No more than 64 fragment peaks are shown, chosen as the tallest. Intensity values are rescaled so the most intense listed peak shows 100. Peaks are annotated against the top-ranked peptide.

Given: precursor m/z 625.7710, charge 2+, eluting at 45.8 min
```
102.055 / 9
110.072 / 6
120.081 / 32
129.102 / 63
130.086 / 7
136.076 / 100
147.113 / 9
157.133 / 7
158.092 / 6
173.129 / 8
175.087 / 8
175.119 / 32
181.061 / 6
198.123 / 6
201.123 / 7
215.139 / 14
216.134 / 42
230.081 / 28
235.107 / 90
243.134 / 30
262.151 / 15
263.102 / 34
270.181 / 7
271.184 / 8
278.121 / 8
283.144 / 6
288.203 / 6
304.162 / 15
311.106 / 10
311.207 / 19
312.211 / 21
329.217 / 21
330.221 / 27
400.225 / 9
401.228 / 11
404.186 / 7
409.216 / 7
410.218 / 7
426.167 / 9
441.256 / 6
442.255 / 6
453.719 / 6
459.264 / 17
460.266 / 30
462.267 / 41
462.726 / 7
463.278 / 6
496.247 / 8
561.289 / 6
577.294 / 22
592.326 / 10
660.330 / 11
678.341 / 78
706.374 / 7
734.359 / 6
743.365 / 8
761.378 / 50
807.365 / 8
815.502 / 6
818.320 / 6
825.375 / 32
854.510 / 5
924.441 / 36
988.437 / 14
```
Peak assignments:
y1	175.119
y2	262.151
y4	462.267
y5	577.294
y6	678.341
y7	825.375
y8	988.437
b2	263.102
b3	426.167
y1-NH3	158.092
y6-H2O	660.330
y7-CH4SO	761.378
y7-H2O	807.365
y7-H2O(2+)	404.186
y8-CH4SO	924.441
a2	235.107
SI-CO internal	173.129
SI internal	201.123
YM(ox) internal	311.106
F immonium	120.081
Y immonium	136.076
Candidate: DFYM(ox)TDSISR, secure
Monoisotopic mass: 1249.5285 Da; Error: -0.8 ppm; Source protein: NADH-ubiquinone oxidoreductase 75 kDa subunit, mitochondrial (NDUFS1, P28331); Location: 693-702

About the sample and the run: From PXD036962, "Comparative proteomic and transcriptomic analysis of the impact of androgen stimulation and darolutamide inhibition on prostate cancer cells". Material from Homo sapiens was analysed. Experimental condition: strain: VCaP; material: prostate cancer cell line. Cleavage enzyme: trypsin. The instrument was Q Exactive Plus, and the fragmentation method was HCD.